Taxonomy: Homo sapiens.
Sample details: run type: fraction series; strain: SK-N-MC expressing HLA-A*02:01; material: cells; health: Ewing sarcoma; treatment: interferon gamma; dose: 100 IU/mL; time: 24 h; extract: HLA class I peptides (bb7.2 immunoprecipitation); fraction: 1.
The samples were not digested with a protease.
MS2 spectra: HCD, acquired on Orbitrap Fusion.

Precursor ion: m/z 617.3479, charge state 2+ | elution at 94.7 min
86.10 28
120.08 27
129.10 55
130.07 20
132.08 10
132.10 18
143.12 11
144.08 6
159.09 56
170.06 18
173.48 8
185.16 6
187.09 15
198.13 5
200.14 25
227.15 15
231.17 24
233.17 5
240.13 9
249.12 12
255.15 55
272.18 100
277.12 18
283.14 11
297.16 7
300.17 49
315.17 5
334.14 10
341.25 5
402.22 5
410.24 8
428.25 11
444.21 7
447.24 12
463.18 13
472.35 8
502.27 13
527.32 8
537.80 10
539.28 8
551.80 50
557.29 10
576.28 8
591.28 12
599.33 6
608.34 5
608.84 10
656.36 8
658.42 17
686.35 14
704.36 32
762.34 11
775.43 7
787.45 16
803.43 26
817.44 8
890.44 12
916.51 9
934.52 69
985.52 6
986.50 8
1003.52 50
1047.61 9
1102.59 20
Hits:
  WLFEGEKIVL (confidence 99%)
Modifications: none | Elemental formula: C61H92N12O15 | Precursor mass error: +0.6 ppm | Matched intensity: 62% | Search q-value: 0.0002 | From protein: Intermembrane lipid transfer protein VPS13B (VPS13B, Q7Z7G8) | Taxon: Homo sapiens
Ion assignments: 86.10 = Imm-L/I; 120.08 = Imm-F; 132.10 = y1; 159.09 = Imm-W; 231.17 = y2; 249.12 = int. FE-CO; 272.18 = a2; 277.12 = int. FE; 297.16 = int. GEK-H2O; 300.17 = b2; 315.17 = int. GEK; 334.14 = int. FEG; 341.25 = int. KIV; 428.25 = int. GEKI; 444.21 = int. EGEK; 447.24 = b3; 463.18 = int. FEGE; 472.35 = y4; 502.27 = b8 2+; 551.80 = b9 2+; 576.28 = b4; 608.34 = precursor-H2O 2+; 608.84 = precursor-NH3 2+; 658.42 = y6; 762.34 = b6; 787.45 = y7; 890.44 = b7; 916.51 = y8-H2O; 934.52 = y8; 985.52 = b8-H2O; 986.50 = b8-NH3; 1003.52 = b8; 1047.61 = y9; 1102.59 = b9